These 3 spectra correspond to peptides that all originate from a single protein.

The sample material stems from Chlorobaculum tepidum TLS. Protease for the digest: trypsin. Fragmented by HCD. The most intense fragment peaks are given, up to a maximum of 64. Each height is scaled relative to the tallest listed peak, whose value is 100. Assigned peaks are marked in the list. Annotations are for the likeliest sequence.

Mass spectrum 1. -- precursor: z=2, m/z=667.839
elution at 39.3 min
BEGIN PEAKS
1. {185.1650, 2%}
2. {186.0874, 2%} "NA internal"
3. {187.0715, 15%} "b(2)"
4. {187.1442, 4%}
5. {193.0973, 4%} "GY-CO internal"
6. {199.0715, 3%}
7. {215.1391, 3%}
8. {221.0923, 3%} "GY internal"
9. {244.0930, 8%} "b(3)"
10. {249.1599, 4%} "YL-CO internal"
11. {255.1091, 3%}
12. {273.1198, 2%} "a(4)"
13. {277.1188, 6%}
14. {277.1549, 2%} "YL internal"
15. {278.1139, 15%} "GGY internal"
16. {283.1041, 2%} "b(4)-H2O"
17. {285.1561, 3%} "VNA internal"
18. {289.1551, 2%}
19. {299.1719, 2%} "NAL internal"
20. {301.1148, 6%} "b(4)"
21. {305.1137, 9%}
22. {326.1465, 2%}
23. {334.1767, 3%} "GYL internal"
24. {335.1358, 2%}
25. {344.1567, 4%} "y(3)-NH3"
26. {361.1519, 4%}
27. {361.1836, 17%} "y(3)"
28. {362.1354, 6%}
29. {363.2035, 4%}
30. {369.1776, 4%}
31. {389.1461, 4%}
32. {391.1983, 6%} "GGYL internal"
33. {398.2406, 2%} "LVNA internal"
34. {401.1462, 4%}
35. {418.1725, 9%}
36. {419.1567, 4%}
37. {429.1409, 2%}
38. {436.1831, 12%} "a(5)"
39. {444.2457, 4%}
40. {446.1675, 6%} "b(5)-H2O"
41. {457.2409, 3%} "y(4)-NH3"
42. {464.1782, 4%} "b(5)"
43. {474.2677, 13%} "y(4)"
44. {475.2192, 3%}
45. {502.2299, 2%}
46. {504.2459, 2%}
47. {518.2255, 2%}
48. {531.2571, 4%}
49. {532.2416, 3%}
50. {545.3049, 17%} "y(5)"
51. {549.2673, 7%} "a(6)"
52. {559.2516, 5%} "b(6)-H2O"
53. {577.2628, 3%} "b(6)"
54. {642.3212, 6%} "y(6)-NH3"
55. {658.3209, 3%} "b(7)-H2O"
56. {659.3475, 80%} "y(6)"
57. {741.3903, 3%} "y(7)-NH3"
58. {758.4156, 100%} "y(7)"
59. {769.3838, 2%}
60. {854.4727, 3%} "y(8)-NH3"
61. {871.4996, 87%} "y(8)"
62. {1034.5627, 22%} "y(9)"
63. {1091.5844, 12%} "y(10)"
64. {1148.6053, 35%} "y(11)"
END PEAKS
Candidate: GEGGYLVNALGER - 99%

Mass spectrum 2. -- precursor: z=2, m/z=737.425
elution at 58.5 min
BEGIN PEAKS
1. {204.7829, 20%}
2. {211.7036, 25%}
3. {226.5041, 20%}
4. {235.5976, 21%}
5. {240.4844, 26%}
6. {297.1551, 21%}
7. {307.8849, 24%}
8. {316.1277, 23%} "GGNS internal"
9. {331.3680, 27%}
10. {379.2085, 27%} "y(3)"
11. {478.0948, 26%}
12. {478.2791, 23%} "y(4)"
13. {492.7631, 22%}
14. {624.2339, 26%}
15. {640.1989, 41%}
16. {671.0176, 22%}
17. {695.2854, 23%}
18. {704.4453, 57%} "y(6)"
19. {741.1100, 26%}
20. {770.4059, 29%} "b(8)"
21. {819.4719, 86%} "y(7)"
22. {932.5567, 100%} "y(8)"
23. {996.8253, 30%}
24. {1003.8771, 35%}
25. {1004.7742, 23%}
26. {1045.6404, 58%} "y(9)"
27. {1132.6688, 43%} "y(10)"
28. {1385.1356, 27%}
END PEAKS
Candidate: LGGNSLLDILVFGR - 99%

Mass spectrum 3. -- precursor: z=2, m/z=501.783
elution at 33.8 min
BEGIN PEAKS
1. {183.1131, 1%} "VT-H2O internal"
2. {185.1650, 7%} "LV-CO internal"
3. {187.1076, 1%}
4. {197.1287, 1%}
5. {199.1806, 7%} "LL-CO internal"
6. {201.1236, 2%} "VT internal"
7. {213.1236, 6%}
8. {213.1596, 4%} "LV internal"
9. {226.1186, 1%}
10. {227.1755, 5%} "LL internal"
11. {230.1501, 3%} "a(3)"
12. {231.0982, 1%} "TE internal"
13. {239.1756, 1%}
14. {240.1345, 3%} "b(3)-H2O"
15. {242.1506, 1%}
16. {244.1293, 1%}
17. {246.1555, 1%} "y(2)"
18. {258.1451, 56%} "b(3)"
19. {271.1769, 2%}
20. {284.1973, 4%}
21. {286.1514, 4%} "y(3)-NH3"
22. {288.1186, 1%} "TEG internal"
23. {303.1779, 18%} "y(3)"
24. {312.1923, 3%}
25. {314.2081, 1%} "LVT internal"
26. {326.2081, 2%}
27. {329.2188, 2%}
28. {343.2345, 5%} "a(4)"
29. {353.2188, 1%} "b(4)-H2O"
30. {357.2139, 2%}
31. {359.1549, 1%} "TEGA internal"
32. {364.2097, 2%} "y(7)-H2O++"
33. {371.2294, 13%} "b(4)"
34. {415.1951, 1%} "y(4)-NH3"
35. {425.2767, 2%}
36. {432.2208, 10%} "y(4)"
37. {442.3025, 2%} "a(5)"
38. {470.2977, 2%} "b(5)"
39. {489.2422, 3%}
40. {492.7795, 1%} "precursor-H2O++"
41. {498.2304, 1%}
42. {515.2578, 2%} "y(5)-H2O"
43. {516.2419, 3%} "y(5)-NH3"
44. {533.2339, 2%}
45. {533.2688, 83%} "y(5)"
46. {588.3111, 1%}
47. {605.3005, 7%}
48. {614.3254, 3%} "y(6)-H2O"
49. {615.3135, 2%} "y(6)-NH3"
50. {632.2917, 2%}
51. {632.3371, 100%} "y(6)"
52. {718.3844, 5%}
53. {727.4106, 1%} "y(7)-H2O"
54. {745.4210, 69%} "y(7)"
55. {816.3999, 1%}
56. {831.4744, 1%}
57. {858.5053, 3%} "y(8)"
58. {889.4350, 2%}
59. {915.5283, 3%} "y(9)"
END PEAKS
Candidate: SGLLVTEGAR - 99%
Further peaks fit a co-eluting peptide: GIILAGGSGTR/2 at m/z 501.29, with b(3) 284.1973, y(7) 605.3005, y(8) 718.3844, y(9) 831.4744

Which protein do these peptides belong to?
succinate dehydrogenase (CT2042, Q8KAV9).

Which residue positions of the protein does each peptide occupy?
SGLLVTEGAR (241-250), GEGGYLVNALGER (251-263), LGGNSLLDILVFGR (382-395).

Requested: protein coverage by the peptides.
Residue count: 37 covered of 567 total (7%).